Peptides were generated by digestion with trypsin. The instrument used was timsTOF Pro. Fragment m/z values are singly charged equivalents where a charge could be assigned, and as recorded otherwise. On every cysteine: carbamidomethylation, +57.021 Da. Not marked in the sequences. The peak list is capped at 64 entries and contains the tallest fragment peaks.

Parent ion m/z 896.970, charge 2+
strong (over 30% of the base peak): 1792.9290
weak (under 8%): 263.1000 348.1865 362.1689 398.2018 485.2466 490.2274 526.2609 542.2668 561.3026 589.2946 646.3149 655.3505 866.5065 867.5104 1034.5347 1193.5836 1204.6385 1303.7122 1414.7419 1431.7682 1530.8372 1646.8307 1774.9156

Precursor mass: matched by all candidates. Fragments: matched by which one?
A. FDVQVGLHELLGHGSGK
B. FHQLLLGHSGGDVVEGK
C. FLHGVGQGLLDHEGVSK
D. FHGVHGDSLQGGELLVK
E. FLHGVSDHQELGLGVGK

Final answer: A, FDVQVGLHELLGHGSGK.

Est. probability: 0.99
Matched peaks: p 1792.9290, y15 1530.8372, y6 542.2668, y12 1204.6385, y10 1034.5347, b4 490.2274, y14 1431.7682, b5 589.2946, b3 362.1689, b6 646.3149, y14-NH3 1414.7419, b16 1646.8307, y13 1303.7122, y7 655.3505, y4 348.1865, y5 485.2466, b2 263.1000, a5 561.3026